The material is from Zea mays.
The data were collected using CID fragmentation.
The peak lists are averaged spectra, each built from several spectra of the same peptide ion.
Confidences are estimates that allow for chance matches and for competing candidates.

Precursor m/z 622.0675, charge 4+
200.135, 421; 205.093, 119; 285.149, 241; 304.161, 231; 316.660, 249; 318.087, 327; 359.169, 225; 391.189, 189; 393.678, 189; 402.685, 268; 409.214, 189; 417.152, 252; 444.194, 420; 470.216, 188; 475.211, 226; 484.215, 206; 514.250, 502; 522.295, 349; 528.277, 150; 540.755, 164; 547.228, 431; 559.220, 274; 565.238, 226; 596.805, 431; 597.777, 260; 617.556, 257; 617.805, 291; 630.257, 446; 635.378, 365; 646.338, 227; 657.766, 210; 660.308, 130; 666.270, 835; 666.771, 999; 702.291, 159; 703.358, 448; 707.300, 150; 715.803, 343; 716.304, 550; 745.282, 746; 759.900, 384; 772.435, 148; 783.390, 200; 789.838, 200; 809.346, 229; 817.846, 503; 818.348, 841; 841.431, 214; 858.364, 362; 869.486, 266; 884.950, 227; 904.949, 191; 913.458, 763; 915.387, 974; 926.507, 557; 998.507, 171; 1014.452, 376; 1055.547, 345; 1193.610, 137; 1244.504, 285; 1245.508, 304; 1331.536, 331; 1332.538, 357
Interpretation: HGTGHGIGSYLNVHEGPHLISFR
Confidence: near certain
Calculated monoisotopic mass: 2484.2411 Da; Residues whose order the peaks leave open: G2-H5, S21-R23
Marked peaks:
b8++: 359.17
internal-YLN: 391.19
b9-H2O++: 393.68
b9++: 402.69
y3+: 409.21
b10-H2O++: 475.21
b10++: 484.22
y4+: 522.30
y9++: 528.28
b11++: 540.76
b6+: 547.23
y10++: 596.81
b12++: 597.78
precursor-H2O++++: 617.56
precursor-NH3++++: 617.81
y5+: 635.38
y11++: 646.34
b7+: 660.31
y12++: 703.36
y13++: 759.90
y6+: 772.44
y22+++: 783.39
y14++: 841.43
y7+: 869.49
y15++: 884.95
y16-NH3++: 904.95
y16++: 913.46
y8+: 926.51
y18++: 998.51
y9+: 1055.55